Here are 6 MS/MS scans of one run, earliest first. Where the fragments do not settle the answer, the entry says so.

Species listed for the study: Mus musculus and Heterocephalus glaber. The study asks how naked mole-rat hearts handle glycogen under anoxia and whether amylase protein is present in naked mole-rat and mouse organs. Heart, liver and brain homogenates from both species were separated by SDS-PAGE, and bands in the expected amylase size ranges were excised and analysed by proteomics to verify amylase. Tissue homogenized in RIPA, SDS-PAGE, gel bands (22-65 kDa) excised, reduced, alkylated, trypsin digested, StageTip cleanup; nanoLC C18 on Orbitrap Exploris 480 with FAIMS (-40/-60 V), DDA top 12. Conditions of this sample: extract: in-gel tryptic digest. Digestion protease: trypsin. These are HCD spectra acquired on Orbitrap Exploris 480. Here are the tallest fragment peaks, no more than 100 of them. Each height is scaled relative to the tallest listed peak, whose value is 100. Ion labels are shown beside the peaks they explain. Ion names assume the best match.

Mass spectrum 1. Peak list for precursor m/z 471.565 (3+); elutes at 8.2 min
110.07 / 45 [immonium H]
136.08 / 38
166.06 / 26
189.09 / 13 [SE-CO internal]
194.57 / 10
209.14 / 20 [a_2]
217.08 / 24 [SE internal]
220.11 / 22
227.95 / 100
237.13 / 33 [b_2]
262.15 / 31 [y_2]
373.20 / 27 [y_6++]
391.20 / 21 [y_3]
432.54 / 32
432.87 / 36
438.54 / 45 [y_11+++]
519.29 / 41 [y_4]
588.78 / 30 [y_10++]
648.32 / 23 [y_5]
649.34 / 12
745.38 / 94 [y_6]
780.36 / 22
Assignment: VHSESQPEKESR
Estimated confidence: confident, 99%
Alternative assignments: nothing close
Mods: none
Molecular formula: C57H93N19O23

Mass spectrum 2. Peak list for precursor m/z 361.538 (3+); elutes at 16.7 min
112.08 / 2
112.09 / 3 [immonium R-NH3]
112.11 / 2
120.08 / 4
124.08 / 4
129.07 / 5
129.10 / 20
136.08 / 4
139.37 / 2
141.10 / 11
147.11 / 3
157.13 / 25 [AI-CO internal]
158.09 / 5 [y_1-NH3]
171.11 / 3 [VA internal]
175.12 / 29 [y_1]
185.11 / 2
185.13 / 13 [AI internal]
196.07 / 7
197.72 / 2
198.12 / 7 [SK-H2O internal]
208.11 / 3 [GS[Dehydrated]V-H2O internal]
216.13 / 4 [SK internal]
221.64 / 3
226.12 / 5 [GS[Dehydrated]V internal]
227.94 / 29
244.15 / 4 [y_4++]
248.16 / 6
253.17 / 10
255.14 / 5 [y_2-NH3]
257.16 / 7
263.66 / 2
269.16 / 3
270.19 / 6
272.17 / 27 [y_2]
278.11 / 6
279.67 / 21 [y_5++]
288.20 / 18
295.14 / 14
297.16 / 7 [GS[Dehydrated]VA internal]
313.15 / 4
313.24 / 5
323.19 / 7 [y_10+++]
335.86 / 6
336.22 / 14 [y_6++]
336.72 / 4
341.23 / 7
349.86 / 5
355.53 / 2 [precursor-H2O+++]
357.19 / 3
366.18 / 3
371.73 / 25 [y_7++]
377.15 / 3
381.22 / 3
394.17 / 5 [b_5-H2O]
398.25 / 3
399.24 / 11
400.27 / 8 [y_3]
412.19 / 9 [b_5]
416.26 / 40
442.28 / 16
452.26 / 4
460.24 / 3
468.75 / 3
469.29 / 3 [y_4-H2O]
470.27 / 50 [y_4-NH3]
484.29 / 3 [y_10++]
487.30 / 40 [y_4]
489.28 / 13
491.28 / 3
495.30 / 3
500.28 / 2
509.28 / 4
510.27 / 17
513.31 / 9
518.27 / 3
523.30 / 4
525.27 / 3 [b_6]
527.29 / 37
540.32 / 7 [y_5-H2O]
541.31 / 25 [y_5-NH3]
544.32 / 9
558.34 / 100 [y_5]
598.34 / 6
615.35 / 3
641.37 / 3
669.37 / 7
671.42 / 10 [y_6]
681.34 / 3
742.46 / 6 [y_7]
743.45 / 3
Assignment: DGS[Dehydrated]VAIASKPR
Estimated confidence: leaning, 75%
Alternative assignments: D[Dehydrated]GSVAIASKPR [doubtful, 15%]
Source protein: Succinyl-CoA:3-ketoacid coenzyme A transferase 1, mitochondrial (Oxct1, Q9D0K2)
Species: Mus musculus

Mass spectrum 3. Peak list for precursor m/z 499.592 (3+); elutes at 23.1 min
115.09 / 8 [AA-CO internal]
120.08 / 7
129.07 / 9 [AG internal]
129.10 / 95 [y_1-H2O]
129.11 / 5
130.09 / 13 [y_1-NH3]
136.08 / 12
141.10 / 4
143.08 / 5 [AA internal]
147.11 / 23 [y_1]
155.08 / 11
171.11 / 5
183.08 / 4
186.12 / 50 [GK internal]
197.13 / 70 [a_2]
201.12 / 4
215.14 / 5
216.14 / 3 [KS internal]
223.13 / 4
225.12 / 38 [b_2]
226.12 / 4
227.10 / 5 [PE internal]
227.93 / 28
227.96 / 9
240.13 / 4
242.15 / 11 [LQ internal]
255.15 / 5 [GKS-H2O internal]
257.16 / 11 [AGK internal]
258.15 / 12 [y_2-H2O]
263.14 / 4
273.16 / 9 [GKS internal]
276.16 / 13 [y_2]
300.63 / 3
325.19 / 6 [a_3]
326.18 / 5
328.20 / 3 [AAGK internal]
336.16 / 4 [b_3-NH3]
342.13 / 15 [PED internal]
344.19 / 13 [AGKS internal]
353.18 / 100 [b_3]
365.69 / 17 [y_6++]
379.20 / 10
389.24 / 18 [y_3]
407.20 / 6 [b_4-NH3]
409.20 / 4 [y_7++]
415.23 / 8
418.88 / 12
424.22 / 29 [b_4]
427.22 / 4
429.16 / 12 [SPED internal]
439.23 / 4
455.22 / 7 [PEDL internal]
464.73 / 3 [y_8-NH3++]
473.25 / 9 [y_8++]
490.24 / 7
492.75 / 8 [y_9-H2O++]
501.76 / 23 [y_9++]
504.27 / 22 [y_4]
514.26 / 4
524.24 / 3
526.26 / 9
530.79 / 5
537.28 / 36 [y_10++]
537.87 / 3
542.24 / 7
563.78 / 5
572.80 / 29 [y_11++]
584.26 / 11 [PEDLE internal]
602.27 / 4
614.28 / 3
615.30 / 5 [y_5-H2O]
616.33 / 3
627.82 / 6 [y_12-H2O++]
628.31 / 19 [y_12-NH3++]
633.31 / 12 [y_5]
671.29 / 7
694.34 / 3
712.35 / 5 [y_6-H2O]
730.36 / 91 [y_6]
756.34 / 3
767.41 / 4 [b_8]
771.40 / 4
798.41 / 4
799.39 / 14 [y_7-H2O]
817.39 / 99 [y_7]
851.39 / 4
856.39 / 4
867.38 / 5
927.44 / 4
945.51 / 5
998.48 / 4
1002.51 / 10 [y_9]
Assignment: E[Dehydrated]LQAAGKSPEDLEK
Estimated confidence: tentative, 60%
Alternative assignments: nothing close

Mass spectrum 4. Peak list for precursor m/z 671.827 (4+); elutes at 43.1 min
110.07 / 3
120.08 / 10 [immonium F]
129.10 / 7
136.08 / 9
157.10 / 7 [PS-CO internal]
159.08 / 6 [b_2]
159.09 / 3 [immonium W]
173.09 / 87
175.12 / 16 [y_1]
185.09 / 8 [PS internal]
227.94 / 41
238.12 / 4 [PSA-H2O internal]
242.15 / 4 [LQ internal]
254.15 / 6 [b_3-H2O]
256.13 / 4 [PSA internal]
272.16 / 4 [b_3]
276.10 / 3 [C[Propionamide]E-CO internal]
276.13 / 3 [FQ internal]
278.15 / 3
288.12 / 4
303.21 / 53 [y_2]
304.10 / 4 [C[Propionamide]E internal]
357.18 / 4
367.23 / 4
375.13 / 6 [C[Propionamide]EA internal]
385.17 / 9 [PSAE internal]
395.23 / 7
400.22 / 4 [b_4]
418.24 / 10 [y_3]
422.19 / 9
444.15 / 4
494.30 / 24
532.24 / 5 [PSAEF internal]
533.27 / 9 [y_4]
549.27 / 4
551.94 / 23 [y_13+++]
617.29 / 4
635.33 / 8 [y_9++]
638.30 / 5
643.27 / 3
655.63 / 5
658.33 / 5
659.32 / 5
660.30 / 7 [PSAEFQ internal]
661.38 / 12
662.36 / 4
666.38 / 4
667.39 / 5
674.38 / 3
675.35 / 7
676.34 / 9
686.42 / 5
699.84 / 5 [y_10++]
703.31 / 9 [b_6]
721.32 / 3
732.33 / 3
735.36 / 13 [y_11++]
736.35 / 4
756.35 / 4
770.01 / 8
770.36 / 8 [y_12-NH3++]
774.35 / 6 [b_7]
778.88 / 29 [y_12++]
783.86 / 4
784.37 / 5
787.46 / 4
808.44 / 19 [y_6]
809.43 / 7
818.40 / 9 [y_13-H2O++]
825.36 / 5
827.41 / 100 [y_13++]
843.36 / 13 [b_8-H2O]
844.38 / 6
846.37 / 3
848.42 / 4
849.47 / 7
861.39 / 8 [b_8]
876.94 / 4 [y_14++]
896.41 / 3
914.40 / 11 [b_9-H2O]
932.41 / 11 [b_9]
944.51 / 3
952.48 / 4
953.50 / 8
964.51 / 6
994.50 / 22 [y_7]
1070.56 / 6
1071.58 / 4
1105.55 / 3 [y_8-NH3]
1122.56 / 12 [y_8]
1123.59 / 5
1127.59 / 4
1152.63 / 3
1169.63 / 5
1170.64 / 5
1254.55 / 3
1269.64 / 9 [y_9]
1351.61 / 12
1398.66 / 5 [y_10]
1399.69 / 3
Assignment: GTLQC[Propionamide]EASAVPSAEFQWFKDDKR
Estimated confidence: leaning, 70%
Alternative assignments: nothing close

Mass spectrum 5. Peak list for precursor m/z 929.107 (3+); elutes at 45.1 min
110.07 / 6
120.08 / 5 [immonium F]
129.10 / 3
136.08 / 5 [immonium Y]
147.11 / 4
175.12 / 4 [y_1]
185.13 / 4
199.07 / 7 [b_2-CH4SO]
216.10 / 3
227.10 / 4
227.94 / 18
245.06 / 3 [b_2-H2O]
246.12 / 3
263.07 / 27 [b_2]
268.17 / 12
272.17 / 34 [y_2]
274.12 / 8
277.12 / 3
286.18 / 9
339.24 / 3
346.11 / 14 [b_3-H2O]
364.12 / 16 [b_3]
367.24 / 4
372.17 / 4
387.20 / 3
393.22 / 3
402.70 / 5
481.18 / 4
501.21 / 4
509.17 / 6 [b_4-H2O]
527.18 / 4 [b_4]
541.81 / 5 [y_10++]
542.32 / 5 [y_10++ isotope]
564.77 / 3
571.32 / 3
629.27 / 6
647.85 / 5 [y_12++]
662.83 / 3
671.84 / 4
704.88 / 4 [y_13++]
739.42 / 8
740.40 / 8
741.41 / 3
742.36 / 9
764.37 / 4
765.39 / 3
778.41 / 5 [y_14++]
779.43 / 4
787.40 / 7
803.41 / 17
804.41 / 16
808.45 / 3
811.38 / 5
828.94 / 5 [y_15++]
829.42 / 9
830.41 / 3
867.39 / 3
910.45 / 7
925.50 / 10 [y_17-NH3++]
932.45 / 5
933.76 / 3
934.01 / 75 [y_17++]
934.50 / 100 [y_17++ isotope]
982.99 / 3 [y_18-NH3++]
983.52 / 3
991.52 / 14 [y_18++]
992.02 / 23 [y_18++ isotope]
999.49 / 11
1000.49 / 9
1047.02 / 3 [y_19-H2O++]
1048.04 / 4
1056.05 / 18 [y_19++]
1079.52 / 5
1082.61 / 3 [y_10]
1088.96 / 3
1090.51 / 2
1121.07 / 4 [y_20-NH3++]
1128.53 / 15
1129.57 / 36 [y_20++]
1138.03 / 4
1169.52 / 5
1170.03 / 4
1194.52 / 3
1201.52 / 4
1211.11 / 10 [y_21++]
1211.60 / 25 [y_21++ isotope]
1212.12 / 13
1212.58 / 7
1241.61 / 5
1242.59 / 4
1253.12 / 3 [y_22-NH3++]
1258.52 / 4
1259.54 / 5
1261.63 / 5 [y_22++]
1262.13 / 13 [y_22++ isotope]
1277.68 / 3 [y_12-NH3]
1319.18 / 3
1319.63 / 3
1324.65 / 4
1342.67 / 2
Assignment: M[Oxidation]DTYFEDPLTFNPDRFGPGAPKPR as its M+1 isotope
Estimated confidence: confident, 99%
Alternative assignments: nothing close
Mods: oxidation on M1
Molecular formula: C126H182N32O38S

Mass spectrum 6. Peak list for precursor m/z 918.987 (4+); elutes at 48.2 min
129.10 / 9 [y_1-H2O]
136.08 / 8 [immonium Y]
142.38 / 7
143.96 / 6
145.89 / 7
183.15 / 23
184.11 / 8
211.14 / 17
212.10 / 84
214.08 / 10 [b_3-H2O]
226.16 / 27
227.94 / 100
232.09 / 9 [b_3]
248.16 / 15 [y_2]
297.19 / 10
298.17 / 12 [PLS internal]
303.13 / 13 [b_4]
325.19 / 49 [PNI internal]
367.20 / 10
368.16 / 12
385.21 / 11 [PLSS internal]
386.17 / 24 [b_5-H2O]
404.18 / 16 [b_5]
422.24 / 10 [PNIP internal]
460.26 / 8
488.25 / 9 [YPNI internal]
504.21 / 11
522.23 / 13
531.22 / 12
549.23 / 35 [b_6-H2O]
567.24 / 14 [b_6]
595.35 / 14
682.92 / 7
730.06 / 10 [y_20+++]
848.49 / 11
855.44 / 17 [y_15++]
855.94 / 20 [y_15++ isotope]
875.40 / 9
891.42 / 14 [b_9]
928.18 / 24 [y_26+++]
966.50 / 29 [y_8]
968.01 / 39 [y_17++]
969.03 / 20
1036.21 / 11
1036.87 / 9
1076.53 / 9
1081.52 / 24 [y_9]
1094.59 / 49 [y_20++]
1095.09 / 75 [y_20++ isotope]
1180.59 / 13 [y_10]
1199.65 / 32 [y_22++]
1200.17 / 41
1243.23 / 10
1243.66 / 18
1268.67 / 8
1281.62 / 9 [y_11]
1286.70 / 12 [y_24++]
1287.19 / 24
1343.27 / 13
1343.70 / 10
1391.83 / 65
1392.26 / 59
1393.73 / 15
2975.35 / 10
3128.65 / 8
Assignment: SSGATYPNIPLSSPLPGVPKPIFATVDGQEKFETK
Estimated confidence: fairly confident, 90%
Alternative assignments: nothing close
Mods: none
Molecular formula: C168H262N40O52
Source protein: Mitochondrial-processing peptidase subunit alpha (Pmpca, Q9DC61)
Species: Mus musculus